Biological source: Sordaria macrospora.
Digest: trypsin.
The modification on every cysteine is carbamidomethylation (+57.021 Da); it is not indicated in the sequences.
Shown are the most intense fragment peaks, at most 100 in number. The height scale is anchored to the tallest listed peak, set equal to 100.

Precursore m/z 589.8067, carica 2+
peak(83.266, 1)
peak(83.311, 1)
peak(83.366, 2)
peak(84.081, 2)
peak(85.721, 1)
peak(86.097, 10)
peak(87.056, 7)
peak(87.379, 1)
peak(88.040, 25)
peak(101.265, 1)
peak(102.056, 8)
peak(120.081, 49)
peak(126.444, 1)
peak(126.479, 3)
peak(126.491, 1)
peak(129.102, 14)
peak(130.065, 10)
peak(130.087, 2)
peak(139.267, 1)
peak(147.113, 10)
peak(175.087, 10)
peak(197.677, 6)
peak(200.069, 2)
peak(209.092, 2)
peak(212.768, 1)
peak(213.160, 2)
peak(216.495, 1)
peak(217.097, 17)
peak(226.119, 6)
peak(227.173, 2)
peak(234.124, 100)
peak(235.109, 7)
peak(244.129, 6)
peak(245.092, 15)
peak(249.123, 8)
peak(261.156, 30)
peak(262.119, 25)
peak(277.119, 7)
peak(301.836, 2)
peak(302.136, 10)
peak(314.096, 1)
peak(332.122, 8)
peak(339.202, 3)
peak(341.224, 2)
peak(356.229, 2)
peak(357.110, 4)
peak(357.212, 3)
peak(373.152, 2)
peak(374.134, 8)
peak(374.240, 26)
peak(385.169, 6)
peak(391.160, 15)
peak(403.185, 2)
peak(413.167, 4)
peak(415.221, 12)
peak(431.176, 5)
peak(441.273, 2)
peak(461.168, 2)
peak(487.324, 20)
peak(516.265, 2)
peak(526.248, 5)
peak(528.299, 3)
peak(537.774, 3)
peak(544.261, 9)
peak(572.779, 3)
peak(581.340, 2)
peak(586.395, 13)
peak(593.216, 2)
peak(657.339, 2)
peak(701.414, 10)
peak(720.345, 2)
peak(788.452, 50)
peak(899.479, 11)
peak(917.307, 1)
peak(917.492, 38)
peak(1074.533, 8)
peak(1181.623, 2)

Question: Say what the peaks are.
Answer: 234.124 = a2+, 788.452 = y7+, 120.081 = immonium F, 917.492 = y8+, 261.156 = y2+, 374.240 = y3+, 88.040 = immonium D, 262.119 = b2+, 487.324 = y4+, 391.160 = b3+, 245.092 = b2-NH3+, 129.102 = y1-H2O+, 586.395 = y5+, 415.221 = int(SDVL), 899.479 = y8-H2O+, 86.097 = immonium L/I, 302.136 = int(SDV), 147.113 = y1+, 701.414 = y6+, 249.123 = int(FE-CO), 102.056 = immonium E, 374.134 = b3-NH3+, 87.056 = a1+, 277.119 = int(FE), 244.129 = y2-NH3+, 431.176 = int(ESDV), 357.212 = y3-NH3+, 130.087 = y1-NH3+, 373.152 = b3-H2O+, 593.216 = b5+, 84.081 = immonium K-NH3, 213.160 = int(VL), 461.168 = b4-NH3+, 356.229 = y3-H2O+, 227.173 = int(LL), 441.273 = int(DVLL)

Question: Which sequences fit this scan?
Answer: NFESDVLLNK - high, 99%

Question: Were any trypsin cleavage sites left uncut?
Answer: No, none.